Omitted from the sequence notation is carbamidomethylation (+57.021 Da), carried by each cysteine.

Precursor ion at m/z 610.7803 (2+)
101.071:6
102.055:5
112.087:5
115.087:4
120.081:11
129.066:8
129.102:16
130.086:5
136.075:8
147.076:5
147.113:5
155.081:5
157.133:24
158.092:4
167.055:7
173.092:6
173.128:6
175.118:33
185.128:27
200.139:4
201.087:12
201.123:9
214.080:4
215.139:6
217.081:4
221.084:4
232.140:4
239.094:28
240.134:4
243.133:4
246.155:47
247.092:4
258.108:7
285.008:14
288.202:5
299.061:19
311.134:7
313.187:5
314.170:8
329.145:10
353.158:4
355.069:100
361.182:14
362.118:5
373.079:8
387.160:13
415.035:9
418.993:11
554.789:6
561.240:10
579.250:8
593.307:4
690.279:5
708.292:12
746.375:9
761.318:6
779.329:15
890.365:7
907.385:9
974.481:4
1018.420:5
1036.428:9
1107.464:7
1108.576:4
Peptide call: LAEQAEW[+31.9898]DAR 0.90
Monoisotopic mass: 1219.5469 Da | Precursor mass error: -0.7 ppm | Matched intensity: 41% | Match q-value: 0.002 | Observed mass: 1219.546 Da | Residues the ladder does not order: none
Fragment ions:
246.155 y2
175.118 y1
185.128 b2
157.133 a2
779.329 y6
361.182 y3
708.292 y5
561.240 y4-18
329.145 internal AEQ
1036.428 y8
907.385 y7
579.250 y4
314.170 b3
890.365 y7-17
311.134 internal AEQ-18
1107.464 y9
761.318 y6-18
101.071 imm(Q)
1018.420 y8-18
112.087 imm(R-17)
690.279 y5-18
102.055 imm(E)
158.092 y1-17

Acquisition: The proteins were cleaved with trypsin. MS instrument: Q Exactive HF.